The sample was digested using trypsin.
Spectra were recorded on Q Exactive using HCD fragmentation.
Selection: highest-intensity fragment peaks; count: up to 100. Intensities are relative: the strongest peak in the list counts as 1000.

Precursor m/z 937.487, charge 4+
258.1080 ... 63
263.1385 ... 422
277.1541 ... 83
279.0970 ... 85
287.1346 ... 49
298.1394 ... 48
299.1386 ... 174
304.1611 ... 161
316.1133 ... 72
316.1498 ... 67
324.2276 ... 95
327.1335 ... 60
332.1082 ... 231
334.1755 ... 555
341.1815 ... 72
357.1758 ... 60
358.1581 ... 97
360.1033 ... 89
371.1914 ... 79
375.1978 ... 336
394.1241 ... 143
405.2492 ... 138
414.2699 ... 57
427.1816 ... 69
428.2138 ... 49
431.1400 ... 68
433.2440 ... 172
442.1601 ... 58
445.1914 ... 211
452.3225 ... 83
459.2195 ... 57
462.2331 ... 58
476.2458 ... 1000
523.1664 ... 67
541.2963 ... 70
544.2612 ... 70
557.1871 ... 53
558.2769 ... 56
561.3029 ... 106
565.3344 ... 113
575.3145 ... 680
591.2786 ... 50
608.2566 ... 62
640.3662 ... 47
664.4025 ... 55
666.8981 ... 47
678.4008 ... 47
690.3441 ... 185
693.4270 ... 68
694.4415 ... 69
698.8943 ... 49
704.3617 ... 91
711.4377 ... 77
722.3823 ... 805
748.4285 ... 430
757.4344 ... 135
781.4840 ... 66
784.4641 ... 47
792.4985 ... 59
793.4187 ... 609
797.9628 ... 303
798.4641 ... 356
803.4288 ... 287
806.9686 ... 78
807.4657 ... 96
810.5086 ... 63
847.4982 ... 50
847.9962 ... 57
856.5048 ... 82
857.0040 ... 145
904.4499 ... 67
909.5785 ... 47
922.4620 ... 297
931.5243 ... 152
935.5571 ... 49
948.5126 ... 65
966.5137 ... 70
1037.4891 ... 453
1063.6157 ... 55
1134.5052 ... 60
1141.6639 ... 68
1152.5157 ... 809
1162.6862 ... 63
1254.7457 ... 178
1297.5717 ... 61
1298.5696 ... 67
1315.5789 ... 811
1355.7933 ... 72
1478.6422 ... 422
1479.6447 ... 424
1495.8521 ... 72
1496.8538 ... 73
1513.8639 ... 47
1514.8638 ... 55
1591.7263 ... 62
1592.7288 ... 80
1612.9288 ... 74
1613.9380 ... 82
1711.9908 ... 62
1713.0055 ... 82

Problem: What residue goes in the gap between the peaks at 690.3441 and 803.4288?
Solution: gap=113.0847; residue=leucine or isoleucine (L/I); residue mass=113.0841

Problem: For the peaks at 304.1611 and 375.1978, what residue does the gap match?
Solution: The residue matching the gap of 71.0367 is alanine (A), residue mass 71.0371.

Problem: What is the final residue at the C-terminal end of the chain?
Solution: Arginine [R].

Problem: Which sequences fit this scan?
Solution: VYAVQELKPLITGTVVLSDELYYDDEAFVTAER
Certainty: near certain
Other contenders: none close

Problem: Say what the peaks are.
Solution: {"y4": 476.2458, "y11": 1315.5789, "y10": 1152.5157, "y6": 722.3823, "y5": 575.3145, "y7": 793.4187, "b3": 334.1755, "y9": 1037.4891, "b14-H2O++": 748.4285, "y12 iso1": 1479.6447, "b2": 263.1385, "y12": 1478.6422, "b15-H2O++ iso1": 798.4641, "y3": 375.1978, "b15-H2O++": 797.9628, "y8": 922.4620, "b7": 803.4288, "int. SDE": 332.1082, "int. LSDE": 445.1914, "b6": 690.3441, "b11": 1254.7457, "int. YY-CO": 299.1386, "b4": 433.2440, "y2": 304.1611, "b8": 931.5243, "b16++ iso1": 857.0040, "int. YDD": 394.1241, "a4": 405.2492, "b14++": 757.4344, "b5": 561.3029, "int. DEL": 358.1581, "b15++ iso1": 807.4657, "int. PLI": 324.2276, "int. DDE": 360.1033, "int. YD": 279.0970, "int. LY": 277.1541, "int. LKPL": 452.3225, "b15 iso1": 1613.9380, "b16 iso1": 1713.0055, "b16++": 856.5048, "y13 iso1": 1592.7288, "int. QEL": 371.1914, "b15++": 806.9686, "b15": 1612.9288, "b14-H2O iso1": 1496.8538, "b12": 1355.7933, "int. DEA": 316.1133, "b14-H2O": 1495.8521, "b10": 1141.6639, "int. DDEA": 431.1400, "int. YDDE": 523.1664, "int. LSD": 316.1498, "y8-H2O": 904.4499, "y11-H2O iso1": 1298.5696, "int. QE": 258.1080, "y13": 1591.7263, "b16": 1711.9908, "y11-H2O": 1297.5717, "int. VQE": 357.1758, "int. YY": 327.1335, "y10-H2O": 1134.5052, "int. YAVQ": 462.2331, "int. YYD": 442.1601, "b16-NH3++": 847.9962, "y4-NH3": 459.2195, "b14 iso1": 1514.8638, "int. YYDD": 557.1871, "b16-H2O++": 847.4982, "int. AVQE": 428.2138, "y2-NH3": 287.1346, "int. LSD-H2O": 298.1394, "b14": 1513.8639, "b12++": 678.4008}

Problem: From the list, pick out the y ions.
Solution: y2, y3, y4, y5, y6, y7, y8, y9, y10, y11, y12 and y13.